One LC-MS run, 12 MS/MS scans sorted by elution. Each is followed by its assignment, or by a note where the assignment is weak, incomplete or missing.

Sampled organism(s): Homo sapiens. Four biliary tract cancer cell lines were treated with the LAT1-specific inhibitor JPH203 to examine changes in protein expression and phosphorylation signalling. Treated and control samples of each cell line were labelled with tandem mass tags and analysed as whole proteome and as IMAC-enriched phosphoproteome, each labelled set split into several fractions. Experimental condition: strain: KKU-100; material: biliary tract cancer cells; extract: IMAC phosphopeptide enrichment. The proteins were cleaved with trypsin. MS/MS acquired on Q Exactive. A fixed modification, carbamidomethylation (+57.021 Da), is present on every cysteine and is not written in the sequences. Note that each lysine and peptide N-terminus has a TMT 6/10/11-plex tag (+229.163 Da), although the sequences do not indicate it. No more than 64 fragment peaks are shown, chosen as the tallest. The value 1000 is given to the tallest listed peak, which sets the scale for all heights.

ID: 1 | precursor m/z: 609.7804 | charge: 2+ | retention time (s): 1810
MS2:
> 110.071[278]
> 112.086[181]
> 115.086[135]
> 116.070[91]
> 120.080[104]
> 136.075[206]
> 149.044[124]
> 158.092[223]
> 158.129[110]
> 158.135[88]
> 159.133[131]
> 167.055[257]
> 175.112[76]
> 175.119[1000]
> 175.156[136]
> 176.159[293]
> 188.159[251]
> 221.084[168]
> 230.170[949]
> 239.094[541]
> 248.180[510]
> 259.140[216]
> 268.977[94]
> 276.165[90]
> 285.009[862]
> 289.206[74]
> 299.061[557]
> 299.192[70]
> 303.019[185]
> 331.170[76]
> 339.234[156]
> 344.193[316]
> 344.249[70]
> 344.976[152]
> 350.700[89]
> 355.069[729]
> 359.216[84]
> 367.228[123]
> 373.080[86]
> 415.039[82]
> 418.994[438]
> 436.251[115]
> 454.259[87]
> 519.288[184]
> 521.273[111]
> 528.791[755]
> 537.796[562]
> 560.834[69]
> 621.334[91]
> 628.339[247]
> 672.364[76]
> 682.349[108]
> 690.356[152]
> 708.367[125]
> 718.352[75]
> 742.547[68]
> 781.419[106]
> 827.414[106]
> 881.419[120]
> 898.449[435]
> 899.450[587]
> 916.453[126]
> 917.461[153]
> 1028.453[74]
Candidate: HS(+79.97)M(+15.99)YVTR
Assignment confidence: 0.50
Close rivals: HSM(+15.99)Y(+79.97)VTR (confidence 0.50)
The fragments leave the site open.
Labelled peaks (top candidate):
175.12 y1
276.17 y2
367.23 b1
158.09 y1-NH3
259.14 y2-NH3
521.27 y4-NH3
621.33 y5-CH4SO
436.25 b2-H3PO4
339.23 a1
110.07 immonium H
112.09 immonium R-NH3
136.08 immonium Y
230.17 whole tag

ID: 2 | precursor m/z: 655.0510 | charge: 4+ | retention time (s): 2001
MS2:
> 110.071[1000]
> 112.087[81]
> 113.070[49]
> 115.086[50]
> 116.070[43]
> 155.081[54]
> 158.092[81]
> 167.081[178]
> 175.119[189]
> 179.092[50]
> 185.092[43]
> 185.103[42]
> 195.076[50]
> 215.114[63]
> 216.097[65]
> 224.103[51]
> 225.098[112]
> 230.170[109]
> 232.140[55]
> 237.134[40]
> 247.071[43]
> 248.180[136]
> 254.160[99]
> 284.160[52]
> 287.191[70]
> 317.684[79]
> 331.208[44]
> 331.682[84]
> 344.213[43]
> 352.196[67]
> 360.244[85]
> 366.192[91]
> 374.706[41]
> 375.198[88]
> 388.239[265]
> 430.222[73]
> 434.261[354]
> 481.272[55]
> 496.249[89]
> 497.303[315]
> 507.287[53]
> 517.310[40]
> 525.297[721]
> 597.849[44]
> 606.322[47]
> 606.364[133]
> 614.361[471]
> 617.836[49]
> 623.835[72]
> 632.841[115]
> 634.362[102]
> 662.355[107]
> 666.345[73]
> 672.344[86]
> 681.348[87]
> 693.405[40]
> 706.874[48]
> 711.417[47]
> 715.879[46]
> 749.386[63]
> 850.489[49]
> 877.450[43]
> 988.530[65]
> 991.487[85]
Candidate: GTHHSQNPS(+79.97)PGSSS(+79.97)PRPSVVGR
Assignment confidence: 0.85
Close rivals: other (confidence 0.15)
Modifications: phosphorylation on S9 and phosphorylation on S14
Error: -1.9 ppm
Labelled peaks:
175.12 y1
232.14 y2
331.21 y3
517.31 y5
614.36 y6
434.26 y8^2
287.19 b1
388.24 b2
525.30 b3
662.36 b4
331.68 b4^2
749.39 b5
375.20 b5^2
877.45 b6
991.49 b7
496.25 b7^2
158.09 y1-NH3
215.11 y2-NH3
850.49 y8-NH3
632.84 y13-H3PO4^2
507.29 b3-H2O
366.19 b5-H2O^2
430.22 b6-H2O^2
360.24 a2
497.30 a3
634.36 a4
155.08 internal PG
167.08 internal PS-H2O
185.09 internal PS
216.10 internal SQ
225.10 internal HS
254.16 internal PR
284.16 internal PSV
110.07 immonium H
112.09 immonium R-NH3
230.17 whole tag

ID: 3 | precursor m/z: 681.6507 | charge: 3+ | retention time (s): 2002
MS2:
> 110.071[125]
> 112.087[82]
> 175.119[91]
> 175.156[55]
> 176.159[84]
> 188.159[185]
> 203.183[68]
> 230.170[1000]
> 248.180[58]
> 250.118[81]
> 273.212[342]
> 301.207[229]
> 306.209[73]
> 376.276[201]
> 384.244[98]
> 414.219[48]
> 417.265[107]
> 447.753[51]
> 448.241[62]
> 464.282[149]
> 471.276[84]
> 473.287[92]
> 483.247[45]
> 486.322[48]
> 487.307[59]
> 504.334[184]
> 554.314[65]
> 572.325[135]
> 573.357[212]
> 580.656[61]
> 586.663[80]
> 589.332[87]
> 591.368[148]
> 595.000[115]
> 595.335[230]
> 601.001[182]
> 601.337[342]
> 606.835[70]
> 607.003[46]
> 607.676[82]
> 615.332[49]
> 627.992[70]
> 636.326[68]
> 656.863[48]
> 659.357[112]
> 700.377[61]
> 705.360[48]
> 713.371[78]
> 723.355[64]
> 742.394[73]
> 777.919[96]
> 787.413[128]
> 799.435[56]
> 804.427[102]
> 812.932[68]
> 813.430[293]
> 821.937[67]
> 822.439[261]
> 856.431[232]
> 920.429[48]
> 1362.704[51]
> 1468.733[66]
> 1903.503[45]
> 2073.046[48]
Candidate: AM(+15.99)STSQS(+79.97)PT(+79.97)RSQK
Assignment confidence: 0.70
Close rivals: AM(+15.99)STSQS(+79.97)PTRS(+79.97)QK (confidence 0.30)
The fragments leave the site open.
Labelled peaks (top candidate):
376.28 y1
504.33 y2
591.37 y3
301.21 b1
448.24 b2
636.33 b4
723.36 b5
486.32 y2-H2O
487.31 y2-NH3
573.36 y3-H2O
464.28 y6-H3PO4^2
384.24 b2-CH4SO
471.28 b3-CH4SO
572.33 b4-CH4SO
659.36 b5-CH4SO
787.41 b6-CH4SO
920.43 b7-H3PO4
273.21 a1
112.09 immonium R-NH3
230.17 whole tag

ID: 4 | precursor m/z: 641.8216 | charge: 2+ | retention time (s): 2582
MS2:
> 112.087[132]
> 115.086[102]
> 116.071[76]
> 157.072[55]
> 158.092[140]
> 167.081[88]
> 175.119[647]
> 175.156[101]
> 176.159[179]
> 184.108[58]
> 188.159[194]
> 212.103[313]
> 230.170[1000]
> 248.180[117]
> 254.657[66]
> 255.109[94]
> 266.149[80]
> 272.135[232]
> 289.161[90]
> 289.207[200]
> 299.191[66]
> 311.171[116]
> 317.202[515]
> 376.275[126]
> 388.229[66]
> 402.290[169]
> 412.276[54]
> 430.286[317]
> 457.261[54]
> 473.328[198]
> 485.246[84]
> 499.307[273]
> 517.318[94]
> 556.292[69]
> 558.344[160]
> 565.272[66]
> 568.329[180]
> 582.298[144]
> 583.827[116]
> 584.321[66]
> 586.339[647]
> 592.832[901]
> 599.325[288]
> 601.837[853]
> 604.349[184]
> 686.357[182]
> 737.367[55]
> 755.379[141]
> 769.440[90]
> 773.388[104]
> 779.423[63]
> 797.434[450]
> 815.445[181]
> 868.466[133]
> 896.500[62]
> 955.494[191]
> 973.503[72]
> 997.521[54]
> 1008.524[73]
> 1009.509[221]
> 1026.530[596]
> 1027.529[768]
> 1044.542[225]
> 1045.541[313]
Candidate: SIS(+79.97)SPNVNR
Assignment confidence: 0.50
Close rivals: SISS(+79.97)PNVNR (confidence 0.50)
The fragments leave the site open.
Labelled peaks (top candidate):
175.12 y1
289.16 y2
388.23 y3
599.33 y5
686.36 y6
317.20 b1
430.29 b2
158.09 y1-NH3
272.14 y2-NH3
485.25 y4-NH3
582.30 y5-NH3
755.38 y7-H3PO4
868.47 y8-H3PO4
412.28 b2-H2O
499.31 b3-H3PO4
586.34 b4-H3PO4
797.43 b6-H3PO4
896.50 b7-H3PO4
289.21 a1
402.29 a2
592.83 precursor-H3PO4^2
184.11 internal PN-CO
212.10 internal PN
311.17 internal PNV
112.09 immonium R-NH3
230.17 whole tag

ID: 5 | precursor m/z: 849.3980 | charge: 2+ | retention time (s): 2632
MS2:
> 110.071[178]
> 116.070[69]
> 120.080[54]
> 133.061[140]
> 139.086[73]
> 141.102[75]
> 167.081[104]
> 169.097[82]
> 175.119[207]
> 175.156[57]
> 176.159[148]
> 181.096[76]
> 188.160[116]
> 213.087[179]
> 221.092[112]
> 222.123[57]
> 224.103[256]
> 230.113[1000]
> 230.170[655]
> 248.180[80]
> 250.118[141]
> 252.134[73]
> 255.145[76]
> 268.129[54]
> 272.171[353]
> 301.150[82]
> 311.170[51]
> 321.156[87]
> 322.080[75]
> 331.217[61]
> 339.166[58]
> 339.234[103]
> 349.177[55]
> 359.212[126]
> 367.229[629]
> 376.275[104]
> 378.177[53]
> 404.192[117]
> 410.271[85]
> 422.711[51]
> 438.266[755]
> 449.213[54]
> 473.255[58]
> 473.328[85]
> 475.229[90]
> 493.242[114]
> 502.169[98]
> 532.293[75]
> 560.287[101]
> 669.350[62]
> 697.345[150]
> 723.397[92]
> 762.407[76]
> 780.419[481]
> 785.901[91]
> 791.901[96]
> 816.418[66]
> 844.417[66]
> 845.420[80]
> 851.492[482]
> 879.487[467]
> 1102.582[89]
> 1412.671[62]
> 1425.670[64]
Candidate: EGGSHFINTSS(+79.97)PR
Assignment confidence: 0.85
Close rivals: EGGSHFINTS(+79.97)SPR (confidence 0.05); EGGSHFINT(+79.97)SSPR (confidence 0.05)
The fragments leave the site open.
Modifications: phosphorylation on S11
Error: +2.4 ppm
Labelled peaks (top candidate):
175.12 y1
272.17 y2
359.21 b1
473.26 b3
560.29 b4
697.35 b5
844.42 b6
422.71 b6^2
255.15 y2-NH3
331.22 a1
532.29 a4
669.35 a5
816.42 a6
110.07 immonium H
120.08 immonium F
230.17 whole tag

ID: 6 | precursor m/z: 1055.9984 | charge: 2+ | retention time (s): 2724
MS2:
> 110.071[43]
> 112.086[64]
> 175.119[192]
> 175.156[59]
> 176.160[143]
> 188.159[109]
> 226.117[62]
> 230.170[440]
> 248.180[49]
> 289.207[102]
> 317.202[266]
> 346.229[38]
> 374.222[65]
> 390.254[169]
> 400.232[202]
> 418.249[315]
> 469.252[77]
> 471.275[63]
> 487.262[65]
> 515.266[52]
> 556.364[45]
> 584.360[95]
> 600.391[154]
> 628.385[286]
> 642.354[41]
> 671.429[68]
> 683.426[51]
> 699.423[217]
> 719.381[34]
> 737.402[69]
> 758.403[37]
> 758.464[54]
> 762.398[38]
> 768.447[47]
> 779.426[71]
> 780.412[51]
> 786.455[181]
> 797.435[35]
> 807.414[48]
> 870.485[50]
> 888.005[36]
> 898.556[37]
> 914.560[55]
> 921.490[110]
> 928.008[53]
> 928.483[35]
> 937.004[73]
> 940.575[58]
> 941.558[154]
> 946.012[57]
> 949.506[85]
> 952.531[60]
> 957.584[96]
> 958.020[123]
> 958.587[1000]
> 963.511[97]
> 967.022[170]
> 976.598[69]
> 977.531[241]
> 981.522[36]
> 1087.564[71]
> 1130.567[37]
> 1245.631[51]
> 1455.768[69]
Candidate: STPLASPS(+79.97)PS(+79.97)PGRSPQR
Assignment confidence: 0.95
Modifications: phosphorylation on S8 and phosphorylation on S10
Error: +0.5 ppm
Labelled peaks:
175.12 y1
400.23 y3
487.26 y4
797.44 y7
317.20 b1
418.25 b2
628.39 b4
699.42 b5
786.46 b6
469.25 y4-H2O
779.43 y7-H2O
780.41 y7-NH3
963.51 y9-H3PO4
768.45 b6-H2O
952.53 b8-H3PO4
289.21 a1
390.25 a2
600.39 a4
671.43 a5
758.46 a6
112.09 immonium R-NH3
230.17 whole tag

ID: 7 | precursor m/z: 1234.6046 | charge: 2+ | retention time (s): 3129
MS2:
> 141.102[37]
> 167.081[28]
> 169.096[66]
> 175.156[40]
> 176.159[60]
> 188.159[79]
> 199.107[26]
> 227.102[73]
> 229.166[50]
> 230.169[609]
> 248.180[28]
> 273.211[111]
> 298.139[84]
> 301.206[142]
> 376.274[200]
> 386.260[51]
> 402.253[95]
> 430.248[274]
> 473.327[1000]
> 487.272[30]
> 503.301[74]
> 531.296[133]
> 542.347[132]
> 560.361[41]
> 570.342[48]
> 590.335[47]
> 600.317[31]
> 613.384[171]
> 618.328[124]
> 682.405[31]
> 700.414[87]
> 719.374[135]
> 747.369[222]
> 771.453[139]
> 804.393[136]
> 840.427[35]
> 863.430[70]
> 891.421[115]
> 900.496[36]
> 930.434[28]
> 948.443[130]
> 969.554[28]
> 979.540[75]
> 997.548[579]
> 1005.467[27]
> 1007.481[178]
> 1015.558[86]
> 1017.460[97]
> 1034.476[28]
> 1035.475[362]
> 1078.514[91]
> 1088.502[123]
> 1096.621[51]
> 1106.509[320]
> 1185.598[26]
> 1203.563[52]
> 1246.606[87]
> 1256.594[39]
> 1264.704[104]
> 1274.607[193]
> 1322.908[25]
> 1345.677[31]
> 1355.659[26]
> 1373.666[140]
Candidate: AETSEGSGSAPAVPEASAS(+79.97)PK
Assignment confidence: 0.95
Close rivals: AETSEGSGSAPAVPEAS(+79.97)ASPK (confidence 0.05)
The fragments leave the site open.
Modifications: phosphorylation on S19
Error: +2.5 ppm
Labelled peaks (top candidate):
376.27 y1
473.33 y2
301.21 b1
430.25 b2
531.30 b3
618.33 b4
747.37 b5
804.39 b6
891.42 b7
948.44 b8
1035.48 b9
1106.51 b10
1203.56 b11
1274.61 b12
1373.67 b13
542.35 y3-H3PO4
613.38 y4-H3PO4
700.41 y5-H3PO4
771.45 y6-H3PO4
900.50 y7-H3PO4
997.55 y8-H3PO4
1096.62 y9-H3PO4
1264.70 y11-H3PO4
600.32 b4-H2O
930.43 b8-H2O
1017.46 b9-H2O
1088.50 b10-H2O
1256.59 b12-H2O
1355.66 b13-H2O
273.21 a1
402.25 a2
503.30 a3
590.34 a4
719.37 a5
863.43 a7
1007.48 a9
1078.51 a10
1246.61 a12
1345.68 a13
1185.60 precursor-H3PO4^2
141.10 internal AP-CO
169.10 internal AP
199.11 internal PE-CO
227.10 internal PE
298.14 internal PEA
230.17 whole tag

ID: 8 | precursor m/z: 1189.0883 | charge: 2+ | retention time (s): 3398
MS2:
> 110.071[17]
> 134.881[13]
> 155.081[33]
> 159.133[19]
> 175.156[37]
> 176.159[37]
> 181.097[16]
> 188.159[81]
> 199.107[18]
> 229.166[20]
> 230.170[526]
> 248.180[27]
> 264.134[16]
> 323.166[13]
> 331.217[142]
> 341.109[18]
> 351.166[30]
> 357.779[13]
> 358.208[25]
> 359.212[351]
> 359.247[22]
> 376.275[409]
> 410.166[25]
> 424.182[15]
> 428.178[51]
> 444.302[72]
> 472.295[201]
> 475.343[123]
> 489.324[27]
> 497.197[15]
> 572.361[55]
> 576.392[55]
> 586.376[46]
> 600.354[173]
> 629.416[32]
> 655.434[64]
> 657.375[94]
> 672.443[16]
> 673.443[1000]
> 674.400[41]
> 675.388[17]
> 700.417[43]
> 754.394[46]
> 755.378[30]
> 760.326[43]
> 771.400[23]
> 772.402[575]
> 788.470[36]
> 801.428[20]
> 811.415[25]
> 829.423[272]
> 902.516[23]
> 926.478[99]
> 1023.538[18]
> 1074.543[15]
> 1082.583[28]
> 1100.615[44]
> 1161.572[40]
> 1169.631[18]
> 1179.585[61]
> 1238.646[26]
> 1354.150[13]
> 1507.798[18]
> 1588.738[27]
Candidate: ELQGDGPPSS(+79.97)PTNDPTVK
Assignment confidence: 0.90
Close rivals: ELQGDGPPS(+79.97)SPTNDPTVK (confidence 0.10)
The fragments leave the site open.
Modifications: phosphorylation on S10
Error: +0.2 ppm
Labelled peaks (top candidate):
376.28 y1
475.34 y2
576.39 y3
673.44 y4
788.47 y5
902.52 y6
1100.62 y8
359.21 b1
472.30 b2
600.35 b3
657.38 b4
772.40 b5
829.42 b6
926.48 b7
1023.54 b8
359.25 y1-NH3
655.43 y4-H2O
1169.63 y9-H3PO4
1507.80 y13-H3PO4
1588.74 y13-NH3
754.39 b5-H2O
755.38 b5-NH3
811.42 b6-H2O
1179.59 b10-H3PO4
331.22 a1
444.30 a2
572.36 a3
801.43 a6
155.08 internal GP
181.10 internal PT-H2O
199.11 internal PT
428.18 internal PTND
230.17 whole tag

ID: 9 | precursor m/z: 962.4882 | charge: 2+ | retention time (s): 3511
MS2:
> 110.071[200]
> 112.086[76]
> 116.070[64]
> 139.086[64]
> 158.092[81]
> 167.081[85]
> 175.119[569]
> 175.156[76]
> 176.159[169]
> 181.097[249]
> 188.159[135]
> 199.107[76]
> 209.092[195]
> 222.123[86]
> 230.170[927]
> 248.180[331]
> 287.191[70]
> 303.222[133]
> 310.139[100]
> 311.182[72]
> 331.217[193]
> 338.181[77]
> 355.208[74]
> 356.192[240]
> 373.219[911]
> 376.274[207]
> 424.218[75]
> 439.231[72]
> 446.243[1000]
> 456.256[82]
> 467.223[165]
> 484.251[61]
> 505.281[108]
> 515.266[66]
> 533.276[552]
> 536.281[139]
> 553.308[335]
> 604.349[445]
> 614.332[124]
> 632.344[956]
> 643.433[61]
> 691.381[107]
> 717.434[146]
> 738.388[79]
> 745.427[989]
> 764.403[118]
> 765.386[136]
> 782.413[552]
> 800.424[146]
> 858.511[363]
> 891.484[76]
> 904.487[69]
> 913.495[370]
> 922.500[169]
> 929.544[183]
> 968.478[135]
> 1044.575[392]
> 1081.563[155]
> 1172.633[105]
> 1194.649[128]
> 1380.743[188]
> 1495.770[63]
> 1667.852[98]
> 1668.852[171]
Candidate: TDSVIIADQTPT(+79.97)PTR
Assignment confidence: 0.95
Modifications: phosphorylation on T12
Error: +3.4 ppm
Labelled peaks:
175.12 y1
373.22 y3
331.22 b1
446.24 b2
533.28 b3
632.34 b4
745.43 b5
858.51 b6
929.54 b7
1044.58 b8
1172.63 b9
158.09 y1-NH3
355.21 y3-H2O
356.19 y3-NH3
456.26 y4-H3PO4
553.31 y5-H3PO4
782.41 y7-H3PO4
968.48 y9-H3PO4
1081.56 y10-H3PO4
1194.65 y11-H3PO4
1380.74 y13-H3PO4
1495.77 y14-H3PO4
515.27 b3-H2O
614.33 b4-H2O
303.22 a1
505.28 a3
604.35 a4
717.43 a5
913.50 precursor-H3PO4^2
181.10 internal TP-H2O
199.11 internal TP
112.09 immonium R-NH3
230.17 whole tag

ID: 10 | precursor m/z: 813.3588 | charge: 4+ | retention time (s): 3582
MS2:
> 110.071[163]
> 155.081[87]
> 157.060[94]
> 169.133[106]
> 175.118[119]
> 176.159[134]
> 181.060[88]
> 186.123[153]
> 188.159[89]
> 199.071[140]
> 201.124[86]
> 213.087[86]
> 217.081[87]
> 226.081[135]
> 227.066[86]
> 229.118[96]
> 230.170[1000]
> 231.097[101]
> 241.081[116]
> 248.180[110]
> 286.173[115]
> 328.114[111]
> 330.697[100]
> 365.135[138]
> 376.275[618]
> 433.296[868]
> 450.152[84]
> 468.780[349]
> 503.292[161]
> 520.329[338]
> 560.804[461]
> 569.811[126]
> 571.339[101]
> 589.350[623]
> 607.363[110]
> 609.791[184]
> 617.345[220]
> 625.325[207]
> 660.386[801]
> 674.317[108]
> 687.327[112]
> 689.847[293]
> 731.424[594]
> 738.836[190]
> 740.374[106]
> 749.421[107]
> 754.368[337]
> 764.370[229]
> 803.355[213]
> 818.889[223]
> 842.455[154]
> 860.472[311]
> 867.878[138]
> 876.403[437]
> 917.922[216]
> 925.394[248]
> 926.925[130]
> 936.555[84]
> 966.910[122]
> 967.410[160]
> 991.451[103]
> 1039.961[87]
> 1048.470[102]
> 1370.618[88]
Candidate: SKFDS(+79.97)DEEEEDTENVEAAS(+79.97)SGK
Assignment confidence: 0.95
Modifications: phosphorylation on S5 and phosphorylation on S19
Error: -1.1 ppm
Labelled peaks:
376.28 y1
433.30 y2
520.33 y3
687.33 y4
936.56 b4
468.78 b4^2
609.79 b6^2
674.32 b7^2
738.84 b8^2
803.36 b9^2
867.88 b10^2
925.39 b11^2
589.35 y4-H3PO4
660.39 y5-H3PO4
330.70 y5-H3PO4^2
731.42 y6-H3PO4
860.47 y7-H3PO4
503.29 b5-H3PO4^2
560.80 b6-H3PO4^2
625.33 b7-H3PO4^2
689.85 b8-H3PO4^2
754.37 b9-H3PO4^2
818.89 b10-H3PO4^2
876.40 b11-H3PO4^2
926.93 b12-H3PO4^2
966.91 b12-H2O^2
967.41 b12-NH3^2
991.45 b13-H3PO4^2
1048.47 b14-H3PO4^2
199.07 internal DT-H2O
201.12 internal VE-CO
213.09 internal TE-H2O
217.08 internal DT
229.12 internal VE
231.10 internal TE
230.17 whole tag

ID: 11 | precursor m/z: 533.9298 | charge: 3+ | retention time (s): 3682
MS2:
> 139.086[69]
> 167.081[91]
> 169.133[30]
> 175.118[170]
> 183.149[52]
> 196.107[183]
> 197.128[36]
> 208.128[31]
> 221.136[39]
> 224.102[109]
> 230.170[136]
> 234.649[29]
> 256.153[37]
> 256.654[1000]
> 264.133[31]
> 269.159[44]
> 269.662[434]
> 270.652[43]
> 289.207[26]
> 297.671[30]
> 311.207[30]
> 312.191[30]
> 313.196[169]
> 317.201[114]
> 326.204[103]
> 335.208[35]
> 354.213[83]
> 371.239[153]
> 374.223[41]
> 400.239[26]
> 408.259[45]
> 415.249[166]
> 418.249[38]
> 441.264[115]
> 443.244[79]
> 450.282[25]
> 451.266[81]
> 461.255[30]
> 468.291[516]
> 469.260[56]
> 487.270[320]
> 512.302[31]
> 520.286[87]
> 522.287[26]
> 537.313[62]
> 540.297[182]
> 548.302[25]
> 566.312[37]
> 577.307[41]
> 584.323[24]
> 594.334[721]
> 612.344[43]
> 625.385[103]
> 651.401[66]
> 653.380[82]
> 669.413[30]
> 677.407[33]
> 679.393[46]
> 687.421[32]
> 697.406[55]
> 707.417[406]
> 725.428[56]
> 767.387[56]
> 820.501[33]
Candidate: STS(+79.97)PIIGS(+79.97)PPVR
Assignment confidence: 0.98
Modifications: phosphorylation on S3 and phosphorylation on S8
Error: +0.1 ppm
Labelled peaks:
175.12 y1
371.24 y3
468.29 y4
234.65 y4^2
317.20 b1
418.25 b2
354.21 y3-NH3
450.28 y4-H2O
451.27 y4-NH3
537.31 y5-H3PO4
269.16 y5-H3PO4^2
594.33 y6-H3PO4
297.67 y6-H3PO4^2
707.42 y7-H3PO4
820.50 y8-H3PO4
400.24 b2-H2O
487.27 b3-H3PO4
584.32 b4-H3PO4
697.41 b5-H3PO4
289.21 a1
169.13 internal PV-CO
197.13 internal PV
230.17 whole tag

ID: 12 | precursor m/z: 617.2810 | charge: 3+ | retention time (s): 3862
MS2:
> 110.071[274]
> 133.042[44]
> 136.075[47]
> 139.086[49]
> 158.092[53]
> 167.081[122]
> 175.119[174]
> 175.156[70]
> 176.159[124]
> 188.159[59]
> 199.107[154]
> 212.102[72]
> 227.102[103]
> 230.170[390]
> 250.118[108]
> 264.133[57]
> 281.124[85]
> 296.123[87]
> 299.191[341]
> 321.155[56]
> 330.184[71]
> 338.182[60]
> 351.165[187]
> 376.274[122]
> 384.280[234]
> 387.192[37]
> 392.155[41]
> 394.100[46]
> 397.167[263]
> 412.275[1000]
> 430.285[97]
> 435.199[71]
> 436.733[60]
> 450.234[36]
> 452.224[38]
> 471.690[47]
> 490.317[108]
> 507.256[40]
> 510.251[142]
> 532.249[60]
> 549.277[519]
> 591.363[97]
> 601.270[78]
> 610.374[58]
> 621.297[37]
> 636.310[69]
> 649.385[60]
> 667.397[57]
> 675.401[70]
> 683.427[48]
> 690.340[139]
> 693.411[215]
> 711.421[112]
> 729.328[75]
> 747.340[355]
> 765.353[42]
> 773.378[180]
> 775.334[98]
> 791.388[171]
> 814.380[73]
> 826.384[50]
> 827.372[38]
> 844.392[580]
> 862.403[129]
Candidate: S(+79.97)LPTT(+79.97)VPESPNYR
Assignment confidence: 0.75
Close rivals: S(+79.97)LPTTVPES(+79.97)PNYR (confidence 0.15); S(+79.97)LPT(+79.97)TVPESPNYR (confidence 0.10)
The fragments leave the site open.
Labelled peaks (top candidate):
175.12 y1
338.18 y2
452.22 y3
549.28 y4
636.31 y5
765.35 y6
862.40 y7
397.17 b1
510.25 b2
158.09 y1-NH3
321.16 y2-NH3
435.20 y3-NH3
532.25 y4-NH3
747.34 y6-H2O
844.39 y7-H2O
412.28 b2-H3PO4
610.37 b4-H3PO4
690.34 b4-H2O
791.39 b5-H3PO4
199.11 internal PT
212.10 internal PN
227.10 internal PE
136.08 immonium Y
230.17 whole tag